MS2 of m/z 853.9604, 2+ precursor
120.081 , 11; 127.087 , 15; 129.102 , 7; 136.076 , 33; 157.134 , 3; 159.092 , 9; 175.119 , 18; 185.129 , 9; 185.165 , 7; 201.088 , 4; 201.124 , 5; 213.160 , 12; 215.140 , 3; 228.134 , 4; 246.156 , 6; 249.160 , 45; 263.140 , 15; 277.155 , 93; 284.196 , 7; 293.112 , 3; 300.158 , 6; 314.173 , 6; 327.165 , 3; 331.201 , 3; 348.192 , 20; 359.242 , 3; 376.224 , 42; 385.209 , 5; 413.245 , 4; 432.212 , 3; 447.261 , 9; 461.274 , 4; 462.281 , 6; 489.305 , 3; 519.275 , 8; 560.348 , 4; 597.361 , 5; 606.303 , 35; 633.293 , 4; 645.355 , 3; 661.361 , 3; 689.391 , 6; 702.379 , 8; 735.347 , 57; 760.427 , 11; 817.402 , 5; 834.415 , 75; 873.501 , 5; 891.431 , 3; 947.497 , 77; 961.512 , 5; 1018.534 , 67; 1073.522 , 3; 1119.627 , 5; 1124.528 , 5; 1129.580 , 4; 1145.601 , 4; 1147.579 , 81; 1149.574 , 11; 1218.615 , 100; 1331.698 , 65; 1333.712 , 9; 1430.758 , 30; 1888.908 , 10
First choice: YLVLAEALVESC[+57.0215]LAR - confident, 99%
Modifications: carbamidomethylation on C12 | Theoretical neutral mass: 1705.9073 Da | Mass error: -0.6 ppm | Bonds covered: 13 of 14 | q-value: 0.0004 | Protein match: Isoleucine--tRNA ligase (ileS, Q9HVM4) | Residues: 267-281 | Protein's organism: Pseudomonas aeruginosa | Neutral mass: 1705.906 Da | Residues the ladder does not order: Y1-L2
Labelled peaks: 175.119 = y1, 246.156 = y2, 359.242 = y3, 519.275 = y4, 606.303 = y5, 735.347 = y6, 834.415 = y7, 947.497 = y8, 1018.534 = y9, 1147.579 = y10, 1218.615 = y11, 1331.698 = y12, 1430.758 = y13, 277.155 = b2, 376.224 = b3, 489.305 = b4, 560.348 = b5, 689.391 = b6, 760.427 = b7, 873.501 = b8, 1129.580 = y10-H2O, 249.160 = a2, 157.134 = internal LA-CO, 185.129 = internal LA, 185.165 = internal LV-CO, 201.088 = internal AE, 213.160 = internal LV, 284.196 = internal VLA, 314.173 = internal LAE, 385.209 = internal LAEA, 136.076 = imm. Y

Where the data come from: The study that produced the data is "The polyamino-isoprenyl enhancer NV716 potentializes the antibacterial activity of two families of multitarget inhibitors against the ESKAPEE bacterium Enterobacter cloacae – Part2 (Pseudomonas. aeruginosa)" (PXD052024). Organism: Pseudomonas aeruginosa BWHPSA046. Experimental condition: strain: PAO1; material: total cell lysate; extract: streptavidin enrichment of desthiobiotin-clicked proteins. Cleaved with trypsin. Analysis was carried out on Q Exactive Plus. Fragment peaks have been charge-reduced to 1+ wherever their charge could be determined.